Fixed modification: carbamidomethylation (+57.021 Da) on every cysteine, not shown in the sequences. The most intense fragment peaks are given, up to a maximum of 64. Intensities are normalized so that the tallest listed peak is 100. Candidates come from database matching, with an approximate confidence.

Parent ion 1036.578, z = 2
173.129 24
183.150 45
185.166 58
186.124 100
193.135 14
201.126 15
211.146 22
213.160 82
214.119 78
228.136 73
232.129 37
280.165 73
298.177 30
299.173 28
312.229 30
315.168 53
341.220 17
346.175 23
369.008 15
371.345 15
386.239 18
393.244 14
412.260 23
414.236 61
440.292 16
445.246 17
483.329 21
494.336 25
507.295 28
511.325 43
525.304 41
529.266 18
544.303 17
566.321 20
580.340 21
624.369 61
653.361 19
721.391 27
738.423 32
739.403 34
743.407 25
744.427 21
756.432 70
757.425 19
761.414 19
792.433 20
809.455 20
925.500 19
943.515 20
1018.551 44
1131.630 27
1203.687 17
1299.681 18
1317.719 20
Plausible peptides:
1) VLVQASYSIGIANPISLNVN 99%
Mods: none | Formula: C93H154N24O29 | Monoisotopic mass: 2071.1314 Da | Intensity explained: 63% | Cleavages seen: 10 of 19 | Order not fixed by the main ion series: V1-L2, S6-Y7, S8-G10, A12-N13, P14-L17, V19-N20
Marked peaks:
y2 232.129
y3 346.175
y7 756.432
b2 213.160
b3 312.229
b4 440.292
b5 511.325
b7 761.414
b10 1018.551
b11 1131.630
y2-H2O 214.119
y5-NH3 529.266
y7-H2O 738.423
y7-NH3 739.403
b6-H2O 580.340
b7-H2O 743.407
b9-H2O 943.515
b13-NH3 1299.681
a2 185.166
a5 483.329
int PIS-H2O 280.165
int PIS 298.177
int VQA 299.173
int SLN 315.168
int LVQ 341.220
int LVQA 412.260
int SLNV 414.236
int PISLN 525.304
int PISLNV 624.369

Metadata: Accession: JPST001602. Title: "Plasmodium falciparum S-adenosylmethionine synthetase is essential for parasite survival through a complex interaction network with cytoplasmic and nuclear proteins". Peptides were produced with trypsin as the protease. Note that fragmentation was by HCD.